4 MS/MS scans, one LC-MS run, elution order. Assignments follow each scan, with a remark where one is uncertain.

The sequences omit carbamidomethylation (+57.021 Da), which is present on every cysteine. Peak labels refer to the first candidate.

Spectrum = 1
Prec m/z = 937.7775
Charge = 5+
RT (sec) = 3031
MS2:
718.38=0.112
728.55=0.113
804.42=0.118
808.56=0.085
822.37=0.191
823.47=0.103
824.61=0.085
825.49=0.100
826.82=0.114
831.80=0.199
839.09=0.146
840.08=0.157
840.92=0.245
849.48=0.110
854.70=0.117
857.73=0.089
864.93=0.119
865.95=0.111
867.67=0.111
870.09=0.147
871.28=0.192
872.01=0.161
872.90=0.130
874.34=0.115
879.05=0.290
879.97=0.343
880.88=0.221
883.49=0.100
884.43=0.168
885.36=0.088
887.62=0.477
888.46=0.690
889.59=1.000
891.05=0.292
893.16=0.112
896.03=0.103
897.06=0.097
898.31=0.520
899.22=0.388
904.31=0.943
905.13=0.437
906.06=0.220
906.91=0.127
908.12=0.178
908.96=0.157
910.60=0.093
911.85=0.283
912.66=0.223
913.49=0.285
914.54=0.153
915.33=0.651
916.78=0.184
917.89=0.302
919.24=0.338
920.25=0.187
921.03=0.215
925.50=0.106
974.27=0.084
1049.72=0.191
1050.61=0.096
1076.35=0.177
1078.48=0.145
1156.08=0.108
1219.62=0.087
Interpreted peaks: nothing assigned
Top hit: unknown
Precursor neutral mass: 4683.851 Da

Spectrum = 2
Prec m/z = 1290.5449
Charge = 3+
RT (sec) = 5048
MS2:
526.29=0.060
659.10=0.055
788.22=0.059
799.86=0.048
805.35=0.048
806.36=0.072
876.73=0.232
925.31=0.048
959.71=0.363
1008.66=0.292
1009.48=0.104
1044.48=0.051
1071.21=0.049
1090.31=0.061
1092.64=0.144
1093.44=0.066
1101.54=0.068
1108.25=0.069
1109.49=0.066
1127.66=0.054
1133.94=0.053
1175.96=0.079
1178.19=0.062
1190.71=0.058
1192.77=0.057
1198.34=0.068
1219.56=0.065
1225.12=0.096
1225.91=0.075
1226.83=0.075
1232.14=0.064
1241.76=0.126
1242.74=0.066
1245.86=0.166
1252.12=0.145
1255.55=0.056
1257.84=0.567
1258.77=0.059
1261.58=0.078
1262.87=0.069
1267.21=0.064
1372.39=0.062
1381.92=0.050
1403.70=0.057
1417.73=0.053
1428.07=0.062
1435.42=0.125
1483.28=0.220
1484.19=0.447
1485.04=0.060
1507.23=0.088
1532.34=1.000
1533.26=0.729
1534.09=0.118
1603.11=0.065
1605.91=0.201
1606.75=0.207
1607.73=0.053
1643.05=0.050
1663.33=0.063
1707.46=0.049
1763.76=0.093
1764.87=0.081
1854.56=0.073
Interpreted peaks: nothing assigned
Top hit: unidentified
Precursor neutral mass: 3868.613 Da

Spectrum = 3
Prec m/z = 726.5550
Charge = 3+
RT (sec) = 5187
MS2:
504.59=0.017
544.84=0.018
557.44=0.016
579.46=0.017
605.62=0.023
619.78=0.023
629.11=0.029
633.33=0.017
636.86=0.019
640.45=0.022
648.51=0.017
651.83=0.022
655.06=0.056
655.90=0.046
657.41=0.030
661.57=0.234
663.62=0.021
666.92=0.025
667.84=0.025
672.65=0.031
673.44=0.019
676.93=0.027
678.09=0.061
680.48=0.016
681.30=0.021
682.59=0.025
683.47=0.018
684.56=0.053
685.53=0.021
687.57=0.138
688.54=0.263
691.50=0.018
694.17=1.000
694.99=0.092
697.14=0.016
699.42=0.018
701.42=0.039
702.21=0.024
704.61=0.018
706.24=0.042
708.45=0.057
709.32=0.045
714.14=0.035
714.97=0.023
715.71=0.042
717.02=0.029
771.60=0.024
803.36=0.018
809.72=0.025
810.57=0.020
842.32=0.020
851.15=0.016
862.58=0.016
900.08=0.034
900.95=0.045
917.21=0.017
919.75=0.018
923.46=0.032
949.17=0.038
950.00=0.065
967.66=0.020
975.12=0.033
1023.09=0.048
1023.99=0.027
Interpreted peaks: nothing assigned
Top hit: no reliable match
Precursor neutral mass: 2176.643 Da

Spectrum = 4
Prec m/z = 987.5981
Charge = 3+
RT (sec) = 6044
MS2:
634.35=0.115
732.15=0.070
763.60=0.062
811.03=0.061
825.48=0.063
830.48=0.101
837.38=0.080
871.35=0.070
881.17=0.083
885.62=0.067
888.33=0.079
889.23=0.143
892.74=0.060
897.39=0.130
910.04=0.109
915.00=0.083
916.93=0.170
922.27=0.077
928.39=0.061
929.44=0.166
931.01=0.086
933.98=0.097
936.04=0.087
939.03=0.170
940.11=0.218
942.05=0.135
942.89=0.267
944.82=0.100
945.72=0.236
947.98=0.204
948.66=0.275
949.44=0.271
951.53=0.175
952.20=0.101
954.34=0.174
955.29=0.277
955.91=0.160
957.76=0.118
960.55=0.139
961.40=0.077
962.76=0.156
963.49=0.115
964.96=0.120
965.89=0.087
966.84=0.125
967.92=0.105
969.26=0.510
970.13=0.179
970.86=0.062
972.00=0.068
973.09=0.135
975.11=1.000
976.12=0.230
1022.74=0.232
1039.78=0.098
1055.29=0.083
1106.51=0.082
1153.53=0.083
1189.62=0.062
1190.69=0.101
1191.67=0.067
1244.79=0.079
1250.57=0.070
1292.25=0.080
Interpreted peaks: nothing assigned
Top hit: not identified
Precursor neutral mass: 2959.772 Da

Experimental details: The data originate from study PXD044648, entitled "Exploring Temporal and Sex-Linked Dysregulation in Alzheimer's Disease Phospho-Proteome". The sample was obtained from Mus musculus. Sample details: material: hippocampus; time: 9 months of age; extract: TiO2-enriched phosphopeptides. Digestion enzyme: trypsin. Fragmentation: CID; instrument: LTQ Orbitrap Elite. Fragment masses are of low resolution, good to about 0.5 m/z.